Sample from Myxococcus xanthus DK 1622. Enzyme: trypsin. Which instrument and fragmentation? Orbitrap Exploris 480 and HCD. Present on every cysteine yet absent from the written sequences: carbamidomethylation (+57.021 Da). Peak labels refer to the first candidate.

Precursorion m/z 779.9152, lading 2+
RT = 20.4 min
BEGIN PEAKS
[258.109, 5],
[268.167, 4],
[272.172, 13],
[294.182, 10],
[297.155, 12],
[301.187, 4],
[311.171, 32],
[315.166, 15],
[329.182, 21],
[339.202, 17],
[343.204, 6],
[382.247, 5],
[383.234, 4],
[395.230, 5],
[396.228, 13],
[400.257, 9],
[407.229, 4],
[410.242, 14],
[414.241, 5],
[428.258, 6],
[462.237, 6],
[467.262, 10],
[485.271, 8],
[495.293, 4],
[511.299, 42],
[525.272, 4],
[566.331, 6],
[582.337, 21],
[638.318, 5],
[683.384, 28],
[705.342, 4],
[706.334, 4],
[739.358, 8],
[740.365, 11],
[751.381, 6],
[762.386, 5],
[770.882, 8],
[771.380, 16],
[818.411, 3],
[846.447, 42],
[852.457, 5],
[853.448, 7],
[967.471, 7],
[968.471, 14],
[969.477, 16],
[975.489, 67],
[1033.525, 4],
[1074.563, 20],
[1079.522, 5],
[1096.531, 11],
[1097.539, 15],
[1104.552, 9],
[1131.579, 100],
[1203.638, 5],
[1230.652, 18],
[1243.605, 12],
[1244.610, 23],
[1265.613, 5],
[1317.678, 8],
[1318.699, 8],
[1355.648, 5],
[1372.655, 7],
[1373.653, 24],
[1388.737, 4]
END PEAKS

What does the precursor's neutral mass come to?
(m/z − 1.00728) × 2 = 1557.816 Da.

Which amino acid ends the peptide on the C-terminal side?
Arginine (R).

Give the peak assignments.
  272.172 y2 +PR
  343.204 y3 +A
  414.241 y4 +A
  511.299 y5 +P
  582.337 y6 +A
  683.384 y7 +T
  846.447 y8 +Y
  975.489 y9 +E
  1074.563 y10 +V
  1131.579 y11 +G
  1230.652 y12 +V
  1317.678 y13 +S
  329.182 b4
  485.271 b6 +VG
  311.171 b4-18
  410.242 b5-18
  467.262 b6-18
  566.331 b7-18
  301.187 a4
  315.166 int(ASVG)

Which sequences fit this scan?
- VAASVGVEYTAPAAPR | 99%